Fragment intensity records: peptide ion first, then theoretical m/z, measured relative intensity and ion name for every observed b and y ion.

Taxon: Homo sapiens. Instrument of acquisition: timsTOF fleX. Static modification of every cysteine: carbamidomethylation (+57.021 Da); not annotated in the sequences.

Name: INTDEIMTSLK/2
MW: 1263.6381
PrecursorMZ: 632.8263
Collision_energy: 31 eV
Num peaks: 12
347.229 47 y3
444.209 71 b4
448.277 25 y4
573.251 47 b5
579.317 77 y5
686.336 52 b6
692.401 77 y6
817.376 10 b7
821.444 20 y7
936.471 54 y8
1037.518 100 y9
1151.561 60 y10

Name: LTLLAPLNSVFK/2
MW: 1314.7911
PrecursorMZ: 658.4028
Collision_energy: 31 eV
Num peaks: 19
215.139 1 b2
294.181 4 y2
328.223 6 b3
393.250 2 y3
441.307 12 b4
480.282 3 y4
512.344 13 b5
594.325 4 y5
609.397 3 b6
707.409 6 y6
722.481 2 b7
804.461 100 y7
836.524 2 b8
875.499 47 y8
923.556 1 b9
988.583 22 y9
1022.624 3 b10
1101.667 13 y10
1202.714 1 y11

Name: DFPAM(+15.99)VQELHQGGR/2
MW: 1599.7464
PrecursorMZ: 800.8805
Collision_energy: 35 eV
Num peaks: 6
417.220 100 y4
554.279 63 y5
677.296 85 b6
796.406 93 y7
924.465 63 y8
1338.658 54 y12

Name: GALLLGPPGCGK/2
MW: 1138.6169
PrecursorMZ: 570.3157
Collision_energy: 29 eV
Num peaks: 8
242.150 46 b3
355.234 33 b4
468.318 61 b5
615.292 71 y6
672.313 100 y7
785.397 14 y8
898.482 80 y9
1082.603 49 y11

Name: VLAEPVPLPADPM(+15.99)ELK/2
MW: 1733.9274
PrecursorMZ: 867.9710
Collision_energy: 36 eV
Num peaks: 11
413.239 100 b4
510.292 44 b5
609.361 52 b6
633.328 23 y5
748.355 20 y6
819.497 45 b8
916.444 51 y8
987.587 39 b10
1029.529 13 y9
1126.581 41 y10
1322.702 34 y12

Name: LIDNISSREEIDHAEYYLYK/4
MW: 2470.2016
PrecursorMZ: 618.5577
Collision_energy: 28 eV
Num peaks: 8
423.260 54 y3
543.766 46 y8++
749.387 89 y5
878.429 51 y6
949.467 69 y7
951.947 74 y15++
1024.982 100 b17++
1314.636 14 y10

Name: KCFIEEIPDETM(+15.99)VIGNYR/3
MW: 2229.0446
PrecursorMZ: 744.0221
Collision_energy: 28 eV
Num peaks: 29
434.721 93 y7++
452.225 45 y3
460.731 84 b7++
485.245 88 y8++
509.247 45 y4
509.257 54 b8++
549.285 56 b4
622.331 46 y5
631.292 57 b10++
655.806 67 y11++
678.328 41 b5
681.816 64 b11++
712.348 95 y12++
721.399 31 y6
755.334 78 b12++
804.868 74 b13++
807.371 42 b6
861.410 100 b14++
868.435 24 y7
889.921 47 b15++
920.455 90 b7
946.942 55 b16++
969.482 76 y8
971.467 44 y16++
1213.552 9 y10
1261.577 44 b10
1310.604 20 y11
1362.625 9 b11
1608.728 48 b13

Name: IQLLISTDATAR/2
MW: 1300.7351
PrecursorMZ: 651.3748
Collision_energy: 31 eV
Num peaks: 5
355.234 67 b3
468.318 30 b4
834.432 100 y8
947.516 35 y9
1060.600 46 y10

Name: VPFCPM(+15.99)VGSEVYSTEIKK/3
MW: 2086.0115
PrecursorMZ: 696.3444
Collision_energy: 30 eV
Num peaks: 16
484.277 68 y8++
504.228 42 b4
592.314 53 y10++
601.280 56 b5
618.382 39 y5
620.825 79 y11++
670.359 100 y12++
705.414 63 y6
748.316 22 b6
792.403 64 y14++
847.384 8 b7
868.477 47 y7
872.418 47 y15++
904.406 24 b8
945.952 37 y16++
967.546 35 y8

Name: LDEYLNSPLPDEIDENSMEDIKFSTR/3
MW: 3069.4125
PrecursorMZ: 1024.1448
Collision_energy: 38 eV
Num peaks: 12
433.740 87 y7++
521.224 100 b4
634.308 64 b5
748.351 51 b6
751.446 12 y6
835.383 42 b7
932.436 16 b8
1013.457 46 y17++
1045.520 59 b9
1118.526 70 y19++
1162.042 71 y20++
1275.605 78 y22++

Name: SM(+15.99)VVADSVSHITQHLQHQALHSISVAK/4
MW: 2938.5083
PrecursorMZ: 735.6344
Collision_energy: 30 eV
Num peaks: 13
235.075 34 b2
334.143 80 b3
371.216 17 y7++
433.212 97 b4
504.249 89 b5
595.836 100 y11++
604.366 65 y6
619.276 83 b6
716.407 59 y13++
741.425 32 y7
925.547 55 y9
1053.605 56 y10
1161.127 52 y21++

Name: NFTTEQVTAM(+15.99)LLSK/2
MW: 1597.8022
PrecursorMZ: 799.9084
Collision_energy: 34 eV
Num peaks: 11
234.145 99 y2
347.229 68 y3
593.257 59 b5
678.385 35 y6
721.315 90 b6
779.433 57 y7
820.384 100 b7
878.502 87 y8
1006.560 14 y9
1135.603 61 y10
1365.672 59 b12